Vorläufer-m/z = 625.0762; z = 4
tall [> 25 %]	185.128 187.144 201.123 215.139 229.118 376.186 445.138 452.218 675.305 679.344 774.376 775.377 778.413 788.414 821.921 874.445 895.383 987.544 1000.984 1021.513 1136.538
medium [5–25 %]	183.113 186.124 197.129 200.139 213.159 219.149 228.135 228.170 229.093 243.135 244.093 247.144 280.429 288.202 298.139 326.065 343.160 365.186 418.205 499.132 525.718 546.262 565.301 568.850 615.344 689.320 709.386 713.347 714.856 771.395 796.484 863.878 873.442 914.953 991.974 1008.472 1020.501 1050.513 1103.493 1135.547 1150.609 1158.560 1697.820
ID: AIVTLGDGQTIDYYAKPAEKSEK (confidence 90%)
Chemical formula: C111H177N27O38
Theoretical neutral mass: 2496.2748 Da
Precursor error: +0.4 ppm
Intensity explained: 18%
Protein: Large ribosomal subunit protein uL23 (rplW, Q8KAH4)
Neutral mass: 2496.276 Da
Peak labels: y7 788.414, y9 987.544, y10 1150.609, y12++ 714.856, y13++ 771.395, y14++ 821.921, b2 185.128, y18-NH3++ 991.974, b8-H2O 709.386

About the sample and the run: The sample was sourced from Chlorobaculum tepidum TLS. Sample conditions: material: extracellular sulfur globules; time: 40 hours post incubation. Proteolysis was carried out with trypsin. Fragmentation technique: HCD.